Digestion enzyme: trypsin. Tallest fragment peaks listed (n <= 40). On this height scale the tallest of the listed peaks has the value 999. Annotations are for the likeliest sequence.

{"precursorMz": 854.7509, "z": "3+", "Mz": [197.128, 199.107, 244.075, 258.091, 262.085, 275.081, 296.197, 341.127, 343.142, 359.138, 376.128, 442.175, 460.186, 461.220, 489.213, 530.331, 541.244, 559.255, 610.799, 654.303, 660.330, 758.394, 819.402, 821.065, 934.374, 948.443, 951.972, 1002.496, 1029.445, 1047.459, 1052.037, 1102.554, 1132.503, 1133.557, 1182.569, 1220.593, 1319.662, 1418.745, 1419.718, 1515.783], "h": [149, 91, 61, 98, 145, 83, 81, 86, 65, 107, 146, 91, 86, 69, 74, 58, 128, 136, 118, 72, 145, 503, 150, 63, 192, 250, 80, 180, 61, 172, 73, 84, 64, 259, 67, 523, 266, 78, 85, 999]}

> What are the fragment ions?
197.13 -> int PV, 199.11 -> b2+, 244.08 -> int C[Carbamidomethyl]T-H2O, 258.09 -> int PC[Carbamidomethyl], 262.09 -> int C[Carbamidomethyl]T, 275.08 -> int C[Carbamidomethyl]N, 296.20 -> int PVV, 341.13 -> b3-H2O+, 359.14 -> b3+, 376.13 -> int TC[Carbamidomethyl]N, 442.18 -> b4-H2O+, 460.19 -> b4+, 489.21 -> int TC[Carbamidomethyl]NI, 530.33 -> y4+, 541.24 -> b5-H2O+, 559.26 -> b5+, 610.80 -> y10++, 660.33 -> y11++, 758.39 -> y13++, 819.40 -> y6+, 821.07 -> y21+++, 934.37 -> b8+, 948.44 -> y7+, 951.97 -> y16++, 1002.50 -> y17++, 1029.45 -> b9-H2O+, 1047.46 -> b9+, 1052.04 -> y18++, 1102.55 -> y19++, 1133.56 -> y9+, 1182.57 -> y20++, 1220.59 -> y10+, 1319.66 -> y11+, 1515.78 -> y13+

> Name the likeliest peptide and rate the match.
- TPC[Carbamidomethyl]TVTC[Carbamidomethyl]NIPVVSGKEC[Carbamidomethyl]EEIIR | 99%